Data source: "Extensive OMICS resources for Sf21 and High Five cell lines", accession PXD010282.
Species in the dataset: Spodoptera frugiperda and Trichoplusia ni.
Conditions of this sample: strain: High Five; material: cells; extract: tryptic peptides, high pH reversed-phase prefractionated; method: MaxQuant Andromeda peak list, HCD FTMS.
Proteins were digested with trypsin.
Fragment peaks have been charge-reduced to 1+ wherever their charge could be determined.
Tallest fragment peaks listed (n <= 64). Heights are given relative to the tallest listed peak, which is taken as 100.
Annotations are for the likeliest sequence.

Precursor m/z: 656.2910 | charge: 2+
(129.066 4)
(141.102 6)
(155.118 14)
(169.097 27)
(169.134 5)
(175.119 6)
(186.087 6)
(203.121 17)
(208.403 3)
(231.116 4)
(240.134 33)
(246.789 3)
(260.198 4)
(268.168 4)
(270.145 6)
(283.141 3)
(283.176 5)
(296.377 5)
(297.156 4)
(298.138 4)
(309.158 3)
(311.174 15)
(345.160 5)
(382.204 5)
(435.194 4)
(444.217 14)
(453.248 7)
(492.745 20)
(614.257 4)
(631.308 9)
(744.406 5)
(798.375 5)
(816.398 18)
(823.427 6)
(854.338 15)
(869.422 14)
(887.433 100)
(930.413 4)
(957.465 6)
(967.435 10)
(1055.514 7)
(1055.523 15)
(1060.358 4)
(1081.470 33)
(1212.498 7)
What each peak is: 283.141: y5(2+); 854.338: y7 +C(+57.02)E; 967.435: y8 +L; 1081.470: y9 +N; 1212.498: y10 +M; 231.116: b2 +VM; 345.160: b3 +N; 203.121: a2
Proposed sequence: VMNLC(+57.02)EGTEMK
Probability correct: 99%
PTMs: carbamidomethylation on C5 | Mass error: +0.4 ppm | Explained intensity: 19% | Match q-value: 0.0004